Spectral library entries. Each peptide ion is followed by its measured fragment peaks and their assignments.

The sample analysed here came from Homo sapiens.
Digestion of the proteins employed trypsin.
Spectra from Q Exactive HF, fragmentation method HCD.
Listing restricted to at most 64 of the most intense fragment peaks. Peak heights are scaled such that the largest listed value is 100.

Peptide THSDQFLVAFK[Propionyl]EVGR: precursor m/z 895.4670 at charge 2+
129.1027 10
140.1073 63
157.1342 7
166.0617 8
167.0935 14
175.1198 13 y1
195.0883 27
211.1194 9 a2
221.1042 6 b2-18
222.0873 15
225.0977 5 internal-HS
232.1410 9 y2
239.1142 100 b2
244.1656 8
256.1656 5
282.1814 9
303.2582 7
308.1354 5 b3-18
326.1460 17 b3
331.2097 9 y3
340.1247 4 internal-HSD
396.2140 5
423.1624 4 b4-18
441.1727 15 b4
458.2006 5
460.2506 10 y4
466.3030 5
569.2323 13 b5
643.3814 7
644.3759 15 y5
688.2983 6
698.2901 7 b6-18
699.2811 6 b6-17
714.4129 10
716.2997 18 b6
731.9553 11
791.4448 23 y6
811.3821 6 b7-18
829.3789 17 b7
835.9443 7 y14-18^2+
836.4355 6 y14-17^2+
844.9414 10 y14^2+
845.4423 14 y7-17
853.5311 10
862.4800 60 y7
877.9581 5
886.4679 21 precursor-18^2+
898.5487 6
928.4526 14 b8
929.4407 6
961.5482 46 y8
999.4896 6 b9
1074.6345 38 y9
1082.6571 8
1146.5608 4 b10
1181.7129 5
1221.7020 33 y10
1277.6774 4
1332.7147 10
1349.7648 24 y11
1462.9058 16
1464.7920 28 y12
1533.8137 10 y13-18
1551.8229 90 y13
Probability: 0.90

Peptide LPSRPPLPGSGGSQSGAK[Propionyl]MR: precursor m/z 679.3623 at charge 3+
140.1074 77
157.1336 16
175.1200 48 y1
183.1490 9 a2
199.1811 49
217.0136 13
227.1765 28
242.1136 9 internal-PGS
256.1651 10 internal-AK[Propionyl]
270.2180 51
288.2032 15
298.2118 17
303.2531 16
306.1595 14 y2
310.6983 15
324.6951 14 b6^2+
328.2238 10
341.1936 10 internal-PSR
367.2393 13
408.2136 9 y7-18^2+
422.7553 21
454.2784 14 b4
490.2819 14 y3
504.2788 18
547.2996 84
549.2919 14
561.3146 14 y4
567.2962 11
618.3386 68 y5
629.3071 15 y13-18^2+
629.8007 10 y13-17^2+
638.3115 55 y13^2+
648.3871 42 b6
671.3818 18
688.3942 16
705.3737 100 y6
707.3718 12
733.4735 45 a7
746.3839 9
761.4679 91 b7
791.9076 13 y16^2+
792.4203 10
797.4835 13
797.9886 23
816.4536 32
817.4420 12
833.4330 38 y7
844.5075 10
845.4512 16
913.4741 49 y18^2+
920.4677 15 y8
931.4925 43 b19^2+
962.0012 66 y19^2+
973.5098 14
977.4871 15 y9
991.5106 10
1032.5341 48
1034.5054 22 y10
1060.5806 11
1116.6024 15
1121.5396 14 y11
1133.5822 100
1178.5657 24 y12
1275.6185 18 y13
Probability: 0.90

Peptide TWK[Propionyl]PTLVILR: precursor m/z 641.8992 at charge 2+
90.1681 3
129.0663 5
129.1027 1
130.0654 2
132.0813 3
140.1074 54
157.1341 9
159.0919 3 W immonium
175.1196 6 y1
187.0873 4
260.1399 17 a2
282.1815 2 internal-K[Propionyl]P
288.1349 10 b2
288.2028 1 y2
298.1798 2
303.2459 3
305.1615 3
312.1924 1 internal-PTL
325.1879 1
343.1984 6
371.2090 1 internal-WK[Propionyl]
399.2043 1
401.2892 2 y3
406.2751 2 y7^2+
411.2610 3 internal-PTLV
472.2565 13 b3
489.3310 1 y8-18^2+
498.3353 9 y8^2+
500.3571 2 y4
524.3463 2 internal-PTLVI
613.4397 2 y5
696.4779 1 y6-18
714.4901 5 y6
767.5174 1
774.4092 1
793.5316 2 y7-18
811.5419 100 y7
856.4950 1
887.4974 2
986.5611 1
995.6642 23 y8
Probability: 0.90